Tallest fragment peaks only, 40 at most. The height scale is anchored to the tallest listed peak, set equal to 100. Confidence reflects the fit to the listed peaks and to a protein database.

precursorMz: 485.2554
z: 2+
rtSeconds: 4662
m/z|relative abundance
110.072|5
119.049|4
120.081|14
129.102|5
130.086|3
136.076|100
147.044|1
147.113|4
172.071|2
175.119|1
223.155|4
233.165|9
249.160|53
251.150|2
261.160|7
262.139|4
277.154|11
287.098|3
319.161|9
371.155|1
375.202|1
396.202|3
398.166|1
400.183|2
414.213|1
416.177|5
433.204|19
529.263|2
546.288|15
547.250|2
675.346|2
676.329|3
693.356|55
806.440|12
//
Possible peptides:
* YLFLNGN[Deamidated]K [99%]
Mods: deamidation on N7
Molecular formula: C46H68N10O13
Share of listed intensity explained: 92%
Bonds covered: 7 of 7
Source protein: Leucine-rich alpha-2-glycoprotein (LRG1, P02750)
Protein positions: 240-247
Species: Homo sapiens
Measured neutral mass: 968.496 Da
Order not fixed by the main ion series: none
Annotation: 120.08 (imm(F)); 129.10 (y1-H2O); 130.09 (y1-NH3); 136.08 (imm(Y)); 147.11 (y1); 172.07 (NG internal); 233.17 (LF-CO internal); 249.16 (a2); 261.16 (LF internal); 262.14 (y2); 277.15 (b2); 287.10 (NGN[Deamidated] internal); 319.16 (y3); 375.20 (FLN internal); 400.18 (LNGN[Deamidated] internal); 416.18 (y4-NH3); 433.20 (y4); 529.26 (y5-NH3); 546.29 (y5); 676.33 (y6-NH3); 693.36 (y6); 806.44 (y7)

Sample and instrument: Sampled organism(s): Homo sapiens. Sample conditions: extract: depleted plasma, basic reversed-phase peptide fraction; fraction: 4. The protein sample was treated with trypsin for digestion. Fragmentation technique: HCD.